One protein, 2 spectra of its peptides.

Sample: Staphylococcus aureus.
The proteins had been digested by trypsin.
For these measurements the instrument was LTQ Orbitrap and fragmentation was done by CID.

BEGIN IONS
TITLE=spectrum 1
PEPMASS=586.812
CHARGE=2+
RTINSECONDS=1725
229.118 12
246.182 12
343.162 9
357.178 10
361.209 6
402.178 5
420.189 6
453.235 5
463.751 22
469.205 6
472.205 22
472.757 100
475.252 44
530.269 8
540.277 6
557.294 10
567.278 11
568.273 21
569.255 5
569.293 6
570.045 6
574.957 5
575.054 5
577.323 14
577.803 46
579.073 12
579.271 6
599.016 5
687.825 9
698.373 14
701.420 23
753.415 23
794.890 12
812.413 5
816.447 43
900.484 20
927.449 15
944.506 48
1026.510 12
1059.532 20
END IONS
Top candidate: IDQDIINDVK 0.99
Identified fragments: 246.182 [y(2) +VK], 361.209 [y(3) +D], 475.252 [y(4) +N], 701.420 [y(6) +II], 816.447 [y(7) +D], 944.506 [y(8) +Q], 472.757 [y(8)++], 1059.532 [y(9) +D], 530.269 [y(9)++], 229.118 [b(2) +ID], 357.178 [b(3) +Q], 472.205 [b(4) +D], 698.373 [b(6) +II], 812.413 [b(7) +N], 927.449 [b(8) +D], 1026.510 [b(9) +V], 463.751 [y(8)-H2O++], 567.278 [b(5)-H2O], 577.803 [parent-H2O++], 343.162 [int. IND]

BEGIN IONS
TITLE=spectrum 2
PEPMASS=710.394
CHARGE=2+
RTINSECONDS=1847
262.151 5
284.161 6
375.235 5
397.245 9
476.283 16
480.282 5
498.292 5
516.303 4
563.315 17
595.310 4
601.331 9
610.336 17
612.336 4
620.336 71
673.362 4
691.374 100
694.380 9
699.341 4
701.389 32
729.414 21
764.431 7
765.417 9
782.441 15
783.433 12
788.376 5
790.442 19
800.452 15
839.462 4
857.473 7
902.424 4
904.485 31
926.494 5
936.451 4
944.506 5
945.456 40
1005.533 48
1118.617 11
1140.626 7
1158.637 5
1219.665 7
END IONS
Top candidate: SLTITNVAGSTLSR 0.99
Identified fragments: 262.151 [y(2) +SR], 375.235 [y(3) +L], 476.283 [y(4) +T], 563.315 [y(5) +S], 620.336 [y(6) +G], 691.374 [y(7) +A], 790.442 [y(8) +V], 904.485 [y(9) +N], 1005.533 [y(10) +T], 1118.617 [y(11) +I], 1219.665 [y(12) +T], 610.336 [y(12)++], 516.303 [b(5)], 729.414 [b(7) +NV], 800.452 [b(8) +A], 857.473 [b(9) +G], 944.506 [b(10) +S], 1158.637 [b(12) +TL], 673.362 [y(7)-H2O], 601.331 [y(12)-H2O++], 284.161 [b(3)-H2O], 397.245 [b(4)-H2O], 498.292 [b(5)-H2O], 612.336 [b(6)-H2O], 782.441 [b(8)-H2O], 839.462 [b(9)-H2O], 926.494 [b(10)-H2O], 1140.626 [b(12)-H2O], 701.389 [parent-H2O++]

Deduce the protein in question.
Glutamine--fructose-6-phosphate aminotransferase [isomerizing] (glmS, P64227).

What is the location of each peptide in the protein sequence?
IDQDIINDVK (280-289), SLTITNVAGSTLSR (368-381).

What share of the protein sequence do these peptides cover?
4% of the protein: 24 of 601 residues.